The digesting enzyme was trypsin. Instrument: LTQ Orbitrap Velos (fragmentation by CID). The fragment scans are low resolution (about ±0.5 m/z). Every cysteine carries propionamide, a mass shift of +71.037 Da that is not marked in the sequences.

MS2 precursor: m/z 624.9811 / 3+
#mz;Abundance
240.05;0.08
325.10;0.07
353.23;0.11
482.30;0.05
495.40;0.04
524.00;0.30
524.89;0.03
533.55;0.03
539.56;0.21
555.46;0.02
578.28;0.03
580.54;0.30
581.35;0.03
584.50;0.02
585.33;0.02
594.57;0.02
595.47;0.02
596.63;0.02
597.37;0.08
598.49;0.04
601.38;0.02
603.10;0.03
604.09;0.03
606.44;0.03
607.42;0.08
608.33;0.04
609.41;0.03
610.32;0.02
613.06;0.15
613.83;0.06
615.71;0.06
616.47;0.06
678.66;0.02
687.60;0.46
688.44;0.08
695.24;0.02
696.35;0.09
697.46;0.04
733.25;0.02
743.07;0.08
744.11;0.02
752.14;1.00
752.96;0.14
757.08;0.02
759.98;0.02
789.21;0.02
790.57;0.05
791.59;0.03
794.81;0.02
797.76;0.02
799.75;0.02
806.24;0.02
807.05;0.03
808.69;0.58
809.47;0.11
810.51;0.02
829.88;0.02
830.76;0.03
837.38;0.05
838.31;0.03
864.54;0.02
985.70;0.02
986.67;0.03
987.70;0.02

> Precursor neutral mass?
1871.921 Da. Working: subtract the proton mass 1.00728 from the m/z, then multiply by 3.

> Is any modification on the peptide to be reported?
No modification to report.

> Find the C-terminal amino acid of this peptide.
K, lysine.

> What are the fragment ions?
495.40	y8++
524.00	y9++
580.54	y10++
687.60	y12++
752.14	y13++
808.69	y14++
539.56	y14+++
743.07	y13-H2O++
240.05	b2-H2O+
353.23	b3-H2O+
482.30	b4-H2O+
696.35	b6-H2O+
697.46	b6-H2O+ M+1

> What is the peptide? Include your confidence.
1. EQIEDVLGSLNDREQK (prob. 99%)